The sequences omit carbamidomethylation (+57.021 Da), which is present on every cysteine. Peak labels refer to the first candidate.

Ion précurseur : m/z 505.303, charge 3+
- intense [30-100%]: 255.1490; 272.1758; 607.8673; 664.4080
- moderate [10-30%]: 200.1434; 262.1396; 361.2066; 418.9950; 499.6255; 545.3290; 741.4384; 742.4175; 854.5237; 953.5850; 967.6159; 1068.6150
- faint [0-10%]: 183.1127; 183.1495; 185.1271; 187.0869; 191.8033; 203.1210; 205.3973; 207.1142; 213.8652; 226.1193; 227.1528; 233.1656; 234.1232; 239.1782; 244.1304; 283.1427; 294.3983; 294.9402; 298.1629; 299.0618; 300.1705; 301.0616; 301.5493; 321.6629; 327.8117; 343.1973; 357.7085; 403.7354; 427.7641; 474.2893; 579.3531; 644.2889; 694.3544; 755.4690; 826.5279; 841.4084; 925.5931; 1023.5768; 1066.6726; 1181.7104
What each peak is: 262.1396 is y_2 | 361.2066 is y_3 | 474.2893 is y_4 | 545.3290 is y_5 | 755.4690 is y_7 | 854.5237 is y_8 | 427.7641 is y_8++ | 579.3531 is y_10++ | 607.8673 is y_11++ | 664.4080 is y_12++ | 300.1705 is b_2 | 244.1304 is y_2-H2O | 343.1973 is y_3-H2O | 742.4175 is b_6-NH3 | 1023.5768 is b_9-NH3 | 272.1758 is a_2 | 499.6255 is precursor-NH3+++ | 185.1271 is internal LA
Best candidate: WLGFRVPLAIVN(deam)K, high
PTMs: deamidation on N12
Molecular formula: C74H116N18O16
Intensity explained: 60%
Cleavages seen: 9 of 12
Protein's organism: Homo sapiens

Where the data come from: The specimen is from Homo sapiens. Recorded for this sample: run type: fraction series; material: cell lysate tryptic digest; method: 2D SCX-RP UHPLC-MS/MS, long gradients; fraction: SCX 500 mM salt step. The sample was digested using trypsin. Spectra were acquired by HCD fragmentation.